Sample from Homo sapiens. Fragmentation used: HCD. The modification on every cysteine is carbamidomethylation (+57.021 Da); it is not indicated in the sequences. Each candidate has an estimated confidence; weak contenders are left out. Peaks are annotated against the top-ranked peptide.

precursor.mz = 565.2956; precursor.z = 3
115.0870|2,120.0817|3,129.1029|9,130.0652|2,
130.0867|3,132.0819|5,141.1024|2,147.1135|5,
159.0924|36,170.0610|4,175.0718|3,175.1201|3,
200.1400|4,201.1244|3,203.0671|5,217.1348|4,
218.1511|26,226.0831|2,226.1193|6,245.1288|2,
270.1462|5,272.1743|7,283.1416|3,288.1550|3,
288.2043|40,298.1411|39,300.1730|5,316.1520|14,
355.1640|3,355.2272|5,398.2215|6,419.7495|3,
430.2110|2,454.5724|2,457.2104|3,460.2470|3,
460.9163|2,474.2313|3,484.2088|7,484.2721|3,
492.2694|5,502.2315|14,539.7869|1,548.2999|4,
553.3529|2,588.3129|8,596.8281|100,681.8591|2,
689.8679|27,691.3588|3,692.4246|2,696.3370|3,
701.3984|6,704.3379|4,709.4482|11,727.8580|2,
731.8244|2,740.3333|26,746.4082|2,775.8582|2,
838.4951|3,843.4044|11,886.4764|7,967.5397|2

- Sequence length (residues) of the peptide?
  Length: 14 residues.

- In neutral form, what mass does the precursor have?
  Neutral mass: 1692.865 Da; formula: (m/z − 1.00728) × 3.

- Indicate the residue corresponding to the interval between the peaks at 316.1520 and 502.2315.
  Spacing 186.0795 -> tryptophan (W), residue mass 186.0793.

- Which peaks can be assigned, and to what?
  175.1201 -> y1, 272.1743 -> y2, 709.4482 -> y6, 355.2272 -> y6 2+, 838.4951 -> y7, 419.7495 -> y7 2+, 967.5397 -> y8, 484.2721 -> y8 2+, 548.2999 -> y9 2+, 596.8281 -> y10 2+, 689.8679 -> y11 2+, 460.2470 -> y11 3+, 746.4082 -> y12 2+, 203.0671 -> b2, 316.1520 -> b3, 502.2315 -> b4, 692.4246 -> y6-NH3, 539.7869 -> y9-NH3 2+, 588.3129 -> y10-NH3 2+, 298.1411 -> b3-H2O, 175.0718 -> a2, 288.1550 -> a3, 201.1244 -> int SI, 226.1193 -> int PQ, 300.1730 -> int IW, 355.1640 -> int PQE, 484.2088 -> int PQEE, 159.0924 -> W immonium

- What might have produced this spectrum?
  DSIWPQEEPAIRPR
Reliability: almost certain
Not ruled out: -